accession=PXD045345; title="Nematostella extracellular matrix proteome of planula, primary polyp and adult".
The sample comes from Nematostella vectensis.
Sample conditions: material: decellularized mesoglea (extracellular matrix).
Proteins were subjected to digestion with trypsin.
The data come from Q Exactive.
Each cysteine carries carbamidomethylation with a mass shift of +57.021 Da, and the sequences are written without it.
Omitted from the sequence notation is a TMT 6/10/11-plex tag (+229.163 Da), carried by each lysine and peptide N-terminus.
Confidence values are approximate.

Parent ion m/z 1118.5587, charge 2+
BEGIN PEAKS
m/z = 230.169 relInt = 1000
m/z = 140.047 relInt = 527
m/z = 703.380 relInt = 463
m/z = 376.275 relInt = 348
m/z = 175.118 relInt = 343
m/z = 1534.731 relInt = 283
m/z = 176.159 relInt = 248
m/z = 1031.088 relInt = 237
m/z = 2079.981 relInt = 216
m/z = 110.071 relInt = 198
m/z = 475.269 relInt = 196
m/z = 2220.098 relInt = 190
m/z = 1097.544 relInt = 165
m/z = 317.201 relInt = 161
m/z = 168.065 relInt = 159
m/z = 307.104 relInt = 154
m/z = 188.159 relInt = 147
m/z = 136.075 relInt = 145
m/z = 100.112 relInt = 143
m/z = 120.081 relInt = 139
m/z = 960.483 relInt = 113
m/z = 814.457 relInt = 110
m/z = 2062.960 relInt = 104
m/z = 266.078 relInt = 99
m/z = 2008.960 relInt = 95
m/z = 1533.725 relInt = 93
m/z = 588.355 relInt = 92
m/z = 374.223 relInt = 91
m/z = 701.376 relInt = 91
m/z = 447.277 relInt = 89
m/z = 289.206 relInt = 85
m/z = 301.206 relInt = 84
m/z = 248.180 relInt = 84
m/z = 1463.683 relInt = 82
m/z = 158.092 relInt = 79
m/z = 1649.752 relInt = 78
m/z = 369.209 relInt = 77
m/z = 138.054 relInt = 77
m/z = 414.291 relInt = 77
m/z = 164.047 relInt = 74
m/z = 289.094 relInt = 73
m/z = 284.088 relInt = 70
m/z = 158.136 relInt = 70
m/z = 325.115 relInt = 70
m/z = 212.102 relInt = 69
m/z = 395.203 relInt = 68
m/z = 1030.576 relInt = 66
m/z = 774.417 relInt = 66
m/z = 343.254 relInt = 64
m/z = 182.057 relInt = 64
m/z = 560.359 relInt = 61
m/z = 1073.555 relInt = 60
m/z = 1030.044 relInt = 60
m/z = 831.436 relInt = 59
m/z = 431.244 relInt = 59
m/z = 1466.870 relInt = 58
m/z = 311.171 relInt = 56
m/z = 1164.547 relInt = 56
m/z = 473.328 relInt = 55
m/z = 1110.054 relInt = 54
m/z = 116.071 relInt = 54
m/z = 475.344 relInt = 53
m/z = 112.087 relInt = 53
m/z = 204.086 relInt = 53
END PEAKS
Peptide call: SGTIDAGELNTAFSTFGYR - 0.99
Modifications: only the fixed ones | Elemental formula: C96[13C]4H151N24[15N]O33 | Calculated mass: 2235.1011 Da | Error: +0.8 ppm | Matched intensity: 40% | From protein: Peflin (NEMVEDRAFT_v1g114642, A7SE04) | Precursor neutral mass: 2235.103 Da
Peaks accounted for: 112.09 immonium R-NH3 | 120.08 immonium F | 136.08 immonium Y | 158.09 y1-NH3 | 175.12 y1 | 230.17 cleaved tag | 289.21 a1 | 317.20 b1 | 374.22 b2 | 395.20 y3 | 447.28 a3 | 475.27 b3 | 560.36 a4 | 588.36 b4 | 703.38 b5 | 774.42 b6 | 831.44 b7 | 960.48 b8 | 1073.56 b9 | 1533.73 y14